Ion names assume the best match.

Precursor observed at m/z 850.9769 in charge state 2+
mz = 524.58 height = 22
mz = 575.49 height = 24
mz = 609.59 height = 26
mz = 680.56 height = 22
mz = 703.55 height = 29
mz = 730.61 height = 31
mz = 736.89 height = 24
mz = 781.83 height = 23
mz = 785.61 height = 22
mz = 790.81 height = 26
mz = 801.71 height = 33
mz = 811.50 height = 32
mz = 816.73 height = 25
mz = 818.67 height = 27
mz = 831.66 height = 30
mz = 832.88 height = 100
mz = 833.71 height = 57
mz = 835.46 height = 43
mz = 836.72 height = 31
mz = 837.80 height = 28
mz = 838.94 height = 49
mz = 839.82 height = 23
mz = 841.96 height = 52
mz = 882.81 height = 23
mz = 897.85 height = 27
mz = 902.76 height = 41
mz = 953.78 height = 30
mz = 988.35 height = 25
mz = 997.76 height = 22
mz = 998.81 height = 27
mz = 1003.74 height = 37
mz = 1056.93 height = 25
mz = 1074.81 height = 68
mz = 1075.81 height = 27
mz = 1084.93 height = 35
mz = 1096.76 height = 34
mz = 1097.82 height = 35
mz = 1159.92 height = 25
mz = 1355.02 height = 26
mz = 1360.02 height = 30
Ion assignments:
y7	730.61
y8 +A	801.71
y9 +T	902.76
y10 +T	1003.74
y11 +A	1074.81
y14 +ATI	1360.02
b11	1084.93
b14 +QAA	1355.02
b6-H2O	609.59
b9-H2O	882.81
b10-H2O	953.78
b7-H2O or y14++	680.56
prec-H2O++	841.96
y11 M+1	1075.81
Leading candidate: DIIATIATTAIQAAAEK - 0.99
Error: +2.1 ppm; Cleavages seen: 8 of 16; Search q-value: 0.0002; Source protein: Phosphate acetyltransferase (SELMODRAFT_91864, D8RE38); Protein's organism: Selaginella moellendorffii

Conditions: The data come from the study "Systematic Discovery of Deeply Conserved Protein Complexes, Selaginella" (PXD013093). The origin of the sample is Selaginella moellendorffii. Sample conditions: run type: fraction series; material: green tissue; extract: native protein extract, size exclusion chromatography; fraction: SEC fraction 23. The protease here was trypsin. Spectra were acquired on Orbitrap Fusion Lumos. Fragment tolerance: 0.5 m/z.